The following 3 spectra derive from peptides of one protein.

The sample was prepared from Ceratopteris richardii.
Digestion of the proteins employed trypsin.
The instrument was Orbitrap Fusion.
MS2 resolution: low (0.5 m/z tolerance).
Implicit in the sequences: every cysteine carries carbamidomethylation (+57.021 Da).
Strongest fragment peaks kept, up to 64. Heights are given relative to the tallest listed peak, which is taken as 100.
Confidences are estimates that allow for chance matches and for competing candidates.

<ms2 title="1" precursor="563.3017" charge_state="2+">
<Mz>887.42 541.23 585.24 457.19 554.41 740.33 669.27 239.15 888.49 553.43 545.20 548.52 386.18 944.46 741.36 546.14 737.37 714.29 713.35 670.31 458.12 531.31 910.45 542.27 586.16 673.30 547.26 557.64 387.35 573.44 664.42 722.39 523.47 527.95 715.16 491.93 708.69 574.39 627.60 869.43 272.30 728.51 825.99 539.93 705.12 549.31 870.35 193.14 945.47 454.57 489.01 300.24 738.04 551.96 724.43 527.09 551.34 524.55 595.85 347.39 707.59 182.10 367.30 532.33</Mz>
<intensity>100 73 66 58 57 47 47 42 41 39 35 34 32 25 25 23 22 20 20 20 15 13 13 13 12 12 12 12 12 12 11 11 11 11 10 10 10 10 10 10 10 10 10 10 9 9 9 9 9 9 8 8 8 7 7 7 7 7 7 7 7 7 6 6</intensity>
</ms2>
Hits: {"VLSLQQAFGY": "99%"}
Marked peaks: 887.42 (b8), 541.23 (b5), 585.24 (y5), 457.19 (y4), 554.41 (p-H2O(2+)), 740.33 (b7), 669.27 (b6), 239.15 (y2), 888.49 (b8 13C), 386.18 (y3), 944.46 (b9), 741.36 (b7 13C), 713.35 (y6), 670.31 (b6 13C), 458.12 (y4 13C), 542.27 (b5 13C), 586.16 (y5 13C), 387.35 (y3 13C), 722.39 (b7-H2O), 869.43 (b8-H2O), 272.30 (a3), 945.47 (b9 13C), 300.24 (b3), 182.10 (y1)

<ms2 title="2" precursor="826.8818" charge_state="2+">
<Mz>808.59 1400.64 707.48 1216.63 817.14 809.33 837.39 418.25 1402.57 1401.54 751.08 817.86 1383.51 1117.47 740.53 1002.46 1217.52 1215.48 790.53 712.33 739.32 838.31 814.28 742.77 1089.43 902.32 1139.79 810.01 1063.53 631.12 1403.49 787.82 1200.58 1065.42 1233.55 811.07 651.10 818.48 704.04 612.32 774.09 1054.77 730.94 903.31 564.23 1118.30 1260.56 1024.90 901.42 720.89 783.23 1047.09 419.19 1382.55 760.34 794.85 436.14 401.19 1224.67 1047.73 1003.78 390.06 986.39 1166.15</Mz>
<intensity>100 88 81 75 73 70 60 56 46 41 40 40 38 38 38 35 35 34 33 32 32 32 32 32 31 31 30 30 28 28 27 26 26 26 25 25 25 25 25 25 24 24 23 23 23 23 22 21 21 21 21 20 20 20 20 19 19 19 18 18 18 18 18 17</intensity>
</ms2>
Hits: {"HLSDVDDGYSPTLPH": "99%"}
Marked peaks: 1400.64 (b13), 1402.57 (y13), 1401.54 (b13 13C), 817.86 (p-H2O(2+)), 1002.46 (b9), 814.28 (y7), 1089.43 (b10), 1403.49 (y13 13C), 1200.58 (y11), 564.23 (y5), 1382.55 (b13-H2O), 436.14 (y8(2+) or b4-NH3), 986.39 (y9)

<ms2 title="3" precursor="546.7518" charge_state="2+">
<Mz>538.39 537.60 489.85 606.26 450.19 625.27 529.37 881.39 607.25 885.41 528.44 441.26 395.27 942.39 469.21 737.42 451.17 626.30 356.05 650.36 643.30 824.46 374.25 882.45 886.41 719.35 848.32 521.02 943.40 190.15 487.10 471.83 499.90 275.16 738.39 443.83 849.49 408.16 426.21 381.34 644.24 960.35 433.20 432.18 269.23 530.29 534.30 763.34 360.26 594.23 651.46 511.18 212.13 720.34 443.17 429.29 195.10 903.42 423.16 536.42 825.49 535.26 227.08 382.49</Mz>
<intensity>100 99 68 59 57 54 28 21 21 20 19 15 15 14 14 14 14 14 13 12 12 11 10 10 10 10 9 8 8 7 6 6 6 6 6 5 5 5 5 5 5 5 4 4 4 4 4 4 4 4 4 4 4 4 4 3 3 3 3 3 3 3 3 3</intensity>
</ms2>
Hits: {"EDEIRPYGN": "99%"}
Marked peaks: 537.60 (p-H2O(2+)), 606.26 (y5), 450.19 (y4), 625.27 (b5-H2O), 607.25 (y5 13C), 885.41 (b7-H2O), 942.39 (b8-H2O), 469.21 (b4-H2O), 451.17 (y4 13C), 356.05 (b3-H2O), 643.30 (b5), 374.25 (b3), 719.35 (y6), 848.32 (y7), 190.15 (y2), 487.10 (b4), 849.49 (y7 13C), 644.24 (b5 13C), 960.35 (b8), 433.20 (y4-NH3), 432.18 (y4-H2O), 360.26 (y6(2+)), 720.34 (y6 13C), 903.42 (b7), 227.08 (b2-H2O)

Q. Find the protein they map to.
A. glutamate synthase (ferredoxin) (KP509_38G027700, A0A8T2Q2J3).